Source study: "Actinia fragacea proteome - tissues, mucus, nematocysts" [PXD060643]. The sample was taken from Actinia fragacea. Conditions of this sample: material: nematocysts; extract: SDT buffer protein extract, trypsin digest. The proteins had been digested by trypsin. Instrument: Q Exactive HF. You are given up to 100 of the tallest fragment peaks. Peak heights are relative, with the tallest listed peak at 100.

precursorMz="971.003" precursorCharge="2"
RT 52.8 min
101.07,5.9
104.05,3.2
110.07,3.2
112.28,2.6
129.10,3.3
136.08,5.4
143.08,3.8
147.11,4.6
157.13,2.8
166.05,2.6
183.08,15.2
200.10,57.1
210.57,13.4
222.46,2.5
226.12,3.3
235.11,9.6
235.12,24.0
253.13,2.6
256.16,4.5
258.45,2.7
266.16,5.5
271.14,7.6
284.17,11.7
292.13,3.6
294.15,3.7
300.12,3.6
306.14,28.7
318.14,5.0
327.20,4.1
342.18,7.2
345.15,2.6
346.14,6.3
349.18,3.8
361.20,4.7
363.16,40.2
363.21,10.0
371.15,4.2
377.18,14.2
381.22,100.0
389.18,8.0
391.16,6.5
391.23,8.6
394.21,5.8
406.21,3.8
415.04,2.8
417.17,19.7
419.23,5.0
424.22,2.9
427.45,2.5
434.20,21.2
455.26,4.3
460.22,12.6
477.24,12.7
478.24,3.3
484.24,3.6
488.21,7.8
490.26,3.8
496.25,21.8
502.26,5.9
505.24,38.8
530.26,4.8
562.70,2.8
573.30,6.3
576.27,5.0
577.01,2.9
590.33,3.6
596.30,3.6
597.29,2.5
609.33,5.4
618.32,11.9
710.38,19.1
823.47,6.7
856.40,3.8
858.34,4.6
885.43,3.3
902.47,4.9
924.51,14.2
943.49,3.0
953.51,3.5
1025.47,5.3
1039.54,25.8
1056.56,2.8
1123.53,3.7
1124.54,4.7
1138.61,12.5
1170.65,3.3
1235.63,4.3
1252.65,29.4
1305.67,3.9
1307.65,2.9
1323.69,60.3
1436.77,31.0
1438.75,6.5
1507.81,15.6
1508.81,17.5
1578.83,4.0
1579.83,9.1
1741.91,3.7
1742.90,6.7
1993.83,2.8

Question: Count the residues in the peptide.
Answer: Number of residues: 18.

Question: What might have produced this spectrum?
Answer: AQYAAIANVDTITIDPHK
Probability correct: 0.99

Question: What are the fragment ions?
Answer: y3 = 381.22; y12 = 1323.69; b2 = 200.10; b3 = 363.16; b5 = 505.24; y13 = 1436.77; y11 = 1252.65; internal YAA = 306.14; y9 = 1039.54; internal PH = 235.12; y4 = 496.25; b4 = 434.20; b4-NH3 = 417.17; y6 = 710.38; y14 13C = 1508.81; y14 = 1507.81; b2-NH3 = 183.08; y8 = 924.51; a5 = 477.24; y10 = 1138.61; b6 = 618.32; y2 = 284.17; y3-H2O = 363.21; internal YA = 235.11; b5-NH3 = 488.21; y7 = 823.47; y16 13C = 1742.90; b3-NH3 = 346.14; Q immonium = 101.07; y2-H2O = 266.16; Y immonium = 136.08; y5 = 609.33; internal YAAI = 419.23; b9 = 902.47; y1 = 147.11; internal AAI = 256.16; y11-NH3 = 1235.63; internal AAIA = 327.20; y15 = 1578.83; y12-H2O = 1305.67; a4 = 406.21; internal AA = 143.08; y16 = 1741.91; a6 = 590.33; internal QY = 292.13; y1-H2O = 129.10; b9-NH3 = 885.43; y4-H2O = 478.24; H immonium = 110.07; b3-H2O = 345.15

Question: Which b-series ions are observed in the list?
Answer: b2, b3, b4, b5, b6 and b9.

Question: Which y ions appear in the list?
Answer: y1, y2, y3, y4, y5, y6, y7, y8, y9, y10, y11, y12, y13, y14, y15 and y16.

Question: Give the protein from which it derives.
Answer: Uncharacterized protein LOC116287357 (LOC116287357, A0A6P8H0D8, Actinia tenebrosa), residues 429 to 446.

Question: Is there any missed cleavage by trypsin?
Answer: No missed cleavages.